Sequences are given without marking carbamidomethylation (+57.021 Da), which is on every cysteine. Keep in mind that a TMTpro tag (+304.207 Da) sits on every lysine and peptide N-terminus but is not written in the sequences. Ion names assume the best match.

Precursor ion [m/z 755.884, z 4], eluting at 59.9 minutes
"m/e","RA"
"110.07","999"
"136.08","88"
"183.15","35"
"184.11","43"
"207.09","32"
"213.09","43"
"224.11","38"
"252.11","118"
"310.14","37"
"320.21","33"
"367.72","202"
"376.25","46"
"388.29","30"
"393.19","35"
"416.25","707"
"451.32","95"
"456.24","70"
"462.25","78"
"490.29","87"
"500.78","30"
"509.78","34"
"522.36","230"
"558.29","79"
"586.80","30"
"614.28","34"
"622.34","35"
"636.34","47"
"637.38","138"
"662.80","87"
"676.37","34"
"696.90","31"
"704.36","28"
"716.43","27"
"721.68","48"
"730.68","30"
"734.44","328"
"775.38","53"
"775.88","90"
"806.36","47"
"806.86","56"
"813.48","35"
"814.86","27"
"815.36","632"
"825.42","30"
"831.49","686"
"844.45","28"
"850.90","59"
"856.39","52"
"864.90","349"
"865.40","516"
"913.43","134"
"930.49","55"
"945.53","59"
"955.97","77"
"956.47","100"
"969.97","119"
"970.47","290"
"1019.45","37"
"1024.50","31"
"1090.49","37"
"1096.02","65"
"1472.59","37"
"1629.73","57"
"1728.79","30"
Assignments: 451.32 is y1 | 522.36 is y2 | 637.38 is y3 | 734.44 is y4 | 367.72 is y4++ | 831.49 is y5 | 416.25 is y5++ | 945.53 is y6 | 376.25 is b1 | 490.29 is b2 | 844.45 is b5 | 500.78 is b6++ | 558.29 is b7++ | 586.80 is b8++ | 636.34 is b9++ | 1629.73 is b11 | 815.36 is b11++ | 1728.79 is b12 | 864.90 is b12++ | 913.43 is b13++ | 969.97 is b14++ | 730.68 is b16+++ | 716.43 is y4-H2O | 813.48 is y5-H2O | 806.36 is b11-H2O++ | 806.86 is b11-NH3++ | 213.09 is int. PD | 224.11 is int. HN-CO | 252.11 is int. HN | 310.14 is int. PPD | 462.25 is int. PLHN | 110.07 is H immonium | 136.08 is Y immonium | 865.40 is b12++ isotope
Rank 1: ANPQERDGVY(ph)DVPLHNPPDAK [very strong, 99%]
Calculated monoisotopic mass: 3019.5050 Da
Backbone bonds with an ion: 17 of 20
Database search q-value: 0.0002
Protein: Enhancer of filamentation 1 (NEDD9, Q14511)
Taxon: Homo sapiens
Residues the ladder does not order: P3-E5, Y10-D11

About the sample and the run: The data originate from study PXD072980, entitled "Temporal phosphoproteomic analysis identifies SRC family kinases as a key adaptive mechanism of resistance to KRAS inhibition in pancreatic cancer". In terms of species, the sample is from Homo sapiens. Conditions of this sample: strain: SU.86.86; material: pancreatic cancer cells. Proteolysis: trypsin. The spectra come from Orbitrap Exploris 480, and fragmentation was by HCD.